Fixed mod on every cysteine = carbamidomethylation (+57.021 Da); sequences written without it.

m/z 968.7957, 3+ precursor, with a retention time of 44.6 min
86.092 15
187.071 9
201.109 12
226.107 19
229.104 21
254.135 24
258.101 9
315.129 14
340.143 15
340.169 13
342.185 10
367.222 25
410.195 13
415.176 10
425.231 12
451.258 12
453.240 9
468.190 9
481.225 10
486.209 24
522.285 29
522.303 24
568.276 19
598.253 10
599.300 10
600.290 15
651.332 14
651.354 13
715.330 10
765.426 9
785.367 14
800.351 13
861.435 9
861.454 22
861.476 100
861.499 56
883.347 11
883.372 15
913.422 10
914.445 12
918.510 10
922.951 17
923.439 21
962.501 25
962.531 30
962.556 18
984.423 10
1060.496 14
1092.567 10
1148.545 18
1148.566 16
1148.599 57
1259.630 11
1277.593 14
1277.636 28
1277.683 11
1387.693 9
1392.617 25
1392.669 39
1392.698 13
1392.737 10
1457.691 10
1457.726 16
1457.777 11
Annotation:
451.26  y3+ +LYR
522.30  y4+ +A
651.35  y5+ +E
861.48  y7+ +PL
962.53  y8+ +T
1148.60  y10+ +GE
1277.64  y11+ +E
1392.67  y12+ +D
922.95  y17++
599.30  b6+
785.37  b7+ +W
913.42  b8+ +Q
1060.50  b9+ +F
1259.63  y11-H2O+
914.45  y17-NH3++
1387.69  y25-NH3++
453.24  b4-H2O+
415.18  DIEG internal
568.28  PQGGID internal
923.44  y17++ M+1
Best hit: IDIEGAWQFPQGGIDEGETPLEALYR (fairly confident)
Mods: none; Formula: C131H194N32O43; Calculated monoisotopic mass: 2903.3978 Da; Explained intensity: 40%; Protein: RNA pyrophosphohydrolase (rppH, Q9ZJZ8); Residues: 31-56; Neutral mass: 2903.365 Da; Order not shown by the fragments: I1-A6, P10-I14, G17-E18, P20-L21, L24-R26

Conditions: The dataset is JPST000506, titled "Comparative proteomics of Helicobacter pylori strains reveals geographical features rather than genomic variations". Experimental condition: organism: Helicobacter pylori. Protease for the digest: trypsin.